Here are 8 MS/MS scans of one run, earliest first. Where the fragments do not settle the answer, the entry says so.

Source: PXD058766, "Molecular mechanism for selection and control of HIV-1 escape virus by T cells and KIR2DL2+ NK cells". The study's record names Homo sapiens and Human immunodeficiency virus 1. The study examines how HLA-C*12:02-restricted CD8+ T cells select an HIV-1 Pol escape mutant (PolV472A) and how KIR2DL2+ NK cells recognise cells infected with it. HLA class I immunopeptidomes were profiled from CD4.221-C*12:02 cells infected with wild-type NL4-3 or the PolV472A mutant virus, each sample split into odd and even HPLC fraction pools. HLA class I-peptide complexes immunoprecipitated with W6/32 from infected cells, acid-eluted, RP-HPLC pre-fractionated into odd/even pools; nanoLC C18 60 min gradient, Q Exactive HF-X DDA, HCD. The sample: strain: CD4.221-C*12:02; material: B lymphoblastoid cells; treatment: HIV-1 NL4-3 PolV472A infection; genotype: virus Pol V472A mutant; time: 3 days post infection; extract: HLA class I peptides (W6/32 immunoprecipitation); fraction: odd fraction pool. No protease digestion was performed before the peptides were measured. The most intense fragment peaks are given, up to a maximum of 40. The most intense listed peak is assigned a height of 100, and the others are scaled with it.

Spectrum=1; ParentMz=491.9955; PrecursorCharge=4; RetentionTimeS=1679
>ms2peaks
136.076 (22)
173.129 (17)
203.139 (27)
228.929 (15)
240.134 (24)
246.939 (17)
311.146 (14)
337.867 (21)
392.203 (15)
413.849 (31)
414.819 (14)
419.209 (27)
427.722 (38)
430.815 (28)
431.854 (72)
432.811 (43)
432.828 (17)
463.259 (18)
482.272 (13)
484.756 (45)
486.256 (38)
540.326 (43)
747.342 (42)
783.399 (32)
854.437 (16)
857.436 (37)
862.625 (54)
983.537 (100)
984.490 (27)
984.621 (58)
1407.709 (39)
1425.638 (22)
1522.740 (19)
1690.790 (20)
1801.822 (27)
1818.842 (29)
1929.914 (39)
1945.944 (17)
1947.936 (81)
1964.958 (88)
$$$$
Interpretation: KQGEDFSRTFNDHKQK (confidence 90%)
PTMs: none
Molecular formula: C84H129N27O28
From protein: Golgi integral membrane protein 4 (GOLIM4, O00461)
Measured neutral mass: 1963.953 Da
Peak assignments:
- 240.134: b2-NH3
- 540.326: y4
- 1407.709: y11
- 1425.638: b12
- 1522.740: y12
- 1690.790: b14
- 1801.822: b15-NH3
- 1818.842: b15
- 1964.958: precursor

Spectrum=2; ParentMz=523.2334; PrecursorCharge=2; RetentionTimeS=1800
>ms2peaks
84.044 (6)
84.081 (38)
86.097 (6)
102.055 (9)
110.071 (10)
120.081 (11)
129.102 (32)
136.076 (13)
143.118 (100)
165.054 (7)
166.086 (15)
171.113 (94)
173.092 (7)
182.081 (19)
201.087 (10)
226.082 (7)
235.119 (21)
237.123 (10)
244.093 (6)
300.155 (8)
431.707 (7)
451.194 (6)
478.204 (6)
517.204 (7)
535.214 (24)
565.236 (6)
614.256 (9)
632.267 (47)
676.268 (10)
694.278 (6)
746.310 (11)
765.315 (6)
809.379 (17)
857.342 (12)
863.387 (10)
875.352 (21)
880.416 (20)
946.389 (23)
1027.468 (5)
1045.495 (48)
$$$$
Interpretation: VAENPHSEY (confidence 99%)
PTMs: none
Molecular formula: C45H64N12O17
From protein: Protein dpy-30 homolog (DPY30, Q9C005)
Measured neutral mass: 1044.452 Da
Peak assignments:
- 84.044: E-H2O immonium
- 102.055: E immonium
- 110.071: H immonium
- 136.076: Y immonium
- 143.118: a2
- 171.113: b2
- 173.092: int(AE-CO)
- 182.081: y1
- 201.087: int(AE)
- 226.082: int(EN-H2O)
- 235.119: int(PH)
- 244.093: int(EN)
- 300.155: b3
- 451.194: int(PHSE)
- 478.204: int(ENPH)
- 517.204: y4-H2O
- 535.214: y4
- 614.256: y5-H2O
- 632.267: y5
- 746.310: y6
- 857.342: y7-H2O
- 875.352: y7
- 946.389: y8

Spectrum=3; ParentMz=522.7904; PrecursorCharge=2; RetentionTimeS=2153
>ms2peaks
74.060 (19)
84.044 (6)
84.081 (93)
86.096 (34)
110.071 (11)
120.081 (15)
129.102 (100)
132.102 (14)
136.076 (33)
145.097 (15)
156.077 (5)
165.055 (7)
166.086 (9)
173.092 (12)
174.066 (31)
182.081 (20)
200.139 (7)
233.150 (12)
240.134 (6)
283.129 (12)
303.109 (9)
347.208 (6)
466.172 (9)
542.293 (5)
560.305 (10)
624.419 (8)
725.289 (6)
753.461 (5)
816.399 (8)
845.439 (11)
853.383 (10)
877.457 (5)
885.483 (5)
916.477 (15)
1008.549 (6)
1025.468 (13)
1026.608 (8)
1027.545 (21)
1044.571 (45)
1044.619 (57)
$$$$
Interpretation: KAFKYSSTL (confidence 99%)
PTMs: none
Molecular formula: C49H77N11O14
Measured neutral mass: 1043.566 Da
Peak assignments:
- 74.060: T immonium
- 84.081: K-NH3 immonium
- 86.096: L/I immonium
- 120.081: F immonium
- 132.102: y1
- 136.076: Y immonium
- 200.139: b2
- 233.150: y2
- 347.208: b3
- 845.439: y7
- 916.477: y8
- 1044.571: precursor

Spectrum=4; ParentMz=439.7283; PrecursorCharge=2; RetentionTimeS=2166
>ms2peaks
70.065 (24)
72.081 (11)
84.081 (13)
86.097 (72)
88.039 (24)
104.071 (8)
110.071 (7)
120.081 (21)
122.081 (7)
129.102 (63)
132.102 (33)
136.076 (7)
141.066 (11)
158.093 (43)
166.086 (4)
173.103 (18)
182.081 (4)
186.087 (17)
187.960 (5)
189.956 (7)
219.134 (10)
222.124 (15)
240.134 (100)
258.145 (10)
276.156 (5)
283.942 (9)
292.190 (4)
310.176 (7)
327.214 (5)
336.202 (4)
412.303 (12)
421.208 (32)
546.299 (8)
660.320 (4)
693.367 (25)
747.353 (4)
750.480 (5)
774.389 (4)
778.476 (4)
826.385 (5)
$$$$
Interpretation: NAFRGGGSL (confidence 99%)
PTMs: none
Molecular formula: C37H59N13O12
From protein: UDP-glucose 4-epimerase (GALE, Q14376)
Measured neutral mass: 877.442 Da
Peak assignments:
- 86.097: L/I immonium
- 120.081: F immonium
- 132.102: y1
- 158.093: a2
- 186.087: b2
- 219.134: y2
- 258.145: y3-H2O
- 276.156: y3
- 546.299: y6
- 660.320: b7
- 693.367: y7
- 747.353: b8

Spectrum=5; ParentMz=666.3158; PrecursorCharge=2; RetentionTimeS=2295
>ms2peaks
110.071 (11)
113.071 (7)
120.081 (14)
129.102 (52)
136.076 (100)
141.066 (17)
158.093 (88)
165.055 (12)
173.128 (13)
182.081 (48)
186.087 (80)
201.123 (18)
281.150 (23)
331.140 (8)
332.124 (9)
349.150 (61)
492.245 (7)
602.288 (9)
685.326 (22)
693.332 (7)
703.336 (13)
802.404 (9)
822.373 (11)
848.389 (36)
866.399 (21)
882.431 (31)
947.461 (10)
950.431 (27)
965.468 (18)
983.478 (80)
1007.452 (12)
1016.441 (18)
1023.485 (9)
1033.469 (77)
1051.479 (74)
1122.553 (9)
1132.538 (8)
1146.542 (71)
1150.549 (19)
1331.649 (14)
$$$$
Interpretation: NAYTSREQTVY (confidence 99%)
PTMs: none
Molecular formula: C57H86N16O21
From protein: Mitochondrial-processing peptidase subunit beta (PMPCB, O75439)
Measured neutral mass: 1330.617 Da
Peak assignments:
- 136.076: Y immonium
- 158.093: a2
- 173.128: int(TV-CO)
- 182.081: y1
- 186.087: b2
- 201.123: int(TV)
- 281.150: y2
- 331.140: b3-H2O
- 332.124: b3-NH3
- 349.150: b3
- 492.245: y8++
- 693.332: b6
- 822.373: b7
- 882.431: y7
- 950.431: b8
- 965.468: y8-H2O
- 983.478: y8
- 1023.485: a9
- 1033.469: b9-H2O
- 1051.479: b9
- 1122.553: a10
- 1132.538: b10-H2O
- 1146.542: y9
- 1150.549: b10

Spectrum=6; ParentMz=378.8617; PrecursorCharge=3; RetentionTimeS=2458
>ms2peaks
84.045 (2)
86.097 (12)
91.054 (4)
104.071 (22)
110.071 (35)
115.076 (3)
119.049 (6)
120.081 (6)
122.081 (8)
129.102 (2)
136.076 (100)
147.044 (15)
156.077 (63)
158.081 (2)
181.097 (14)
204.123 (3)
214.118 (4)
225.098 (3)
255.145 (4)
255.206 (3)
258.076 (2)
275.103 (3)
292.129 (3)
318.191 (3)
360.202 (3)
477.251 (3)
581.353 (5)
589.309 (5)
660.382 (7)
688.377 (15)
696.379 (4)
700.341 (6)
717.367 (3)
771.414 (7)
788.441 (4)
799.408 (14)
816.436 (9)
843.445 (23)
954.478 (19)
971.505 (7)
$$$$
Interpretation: YQFDRVAVH (confidence 99%)
PTMs: none
Molecular formula: C52H75N15O14
From protein: Acyl-coenzyme A thioesterase MBLAC2 (MBLAC2, Q68D91)
Measured neutral mass: 1133.563 Da
Peak assignments:
- 84.045: Q-NH3 immonium
- 110.071: H immonium
- 120.081: F immonium
- 136.076: Y immonium
- 156.077: y1
- 255.145: y2
- 275.103: b2-NH3
- 292.129: b2
- 477.251: y8-H2O++
- 581.353: y5
- 696.379: y6
- 843.445: y7
- 954.478: y8-NH3
- 971.505: y8

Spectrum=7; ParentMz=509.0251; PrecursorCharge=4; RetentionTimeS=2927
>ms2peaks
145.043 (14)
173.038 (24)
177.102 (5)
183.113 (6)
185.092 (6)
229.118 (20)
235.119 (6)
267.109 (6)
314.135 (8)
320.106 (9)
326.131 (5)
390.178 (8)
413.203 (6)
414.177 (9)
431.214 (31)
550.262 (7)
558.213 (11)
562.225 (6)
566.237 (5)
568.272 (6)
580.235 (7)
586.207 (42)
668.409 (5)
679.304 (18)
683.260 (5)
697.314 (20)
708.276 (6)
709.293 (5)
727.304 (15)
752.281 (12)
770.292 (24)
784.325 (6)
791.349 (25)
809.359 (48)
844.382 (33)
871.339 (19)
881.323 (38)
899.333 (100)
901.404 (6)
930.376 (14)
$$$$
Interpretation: SPHRMPLEFKTLNVLHN (confidence 60%)
Measured neutral mass: 2032.071 Da
Peak assignments:
- 185.092: b2

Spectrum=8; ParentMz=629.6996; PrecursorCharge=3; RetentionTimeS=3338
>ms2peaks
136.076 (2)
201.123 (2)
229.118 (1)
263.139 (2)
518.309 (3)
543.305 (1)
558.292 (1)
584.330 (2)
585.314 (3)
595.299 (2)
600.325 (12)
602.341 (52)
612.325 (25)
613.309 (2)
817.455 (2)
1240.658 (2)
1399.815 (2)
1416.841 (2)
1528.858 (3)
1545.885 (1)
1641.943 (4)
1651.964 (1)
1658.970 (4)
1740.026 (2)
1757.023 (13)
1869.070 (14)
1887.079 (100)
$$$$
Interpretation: EVIEYARLRGIRVLAE (confidence 90%)
PTMs: none
Molecular formula: C84H143N25O24
From protein: Beta-hexosaminidase subunit alpha (HEXA, P06865)
Measured neutral mass: 1886.077 Da
Peak assignments:
- 136.076: Y immonium
- 201.123: a2
- 229.118: b2
- 1399.815: y12-NH3
- 1416.841: y12
- 1528.858: y13-NH3
- 1545.885: y13
- 1641.943: y14-NH3
- 1651.964: b14-NH3
- 1658.970: y14
- 1740.026: b15
- 1887.079: precursor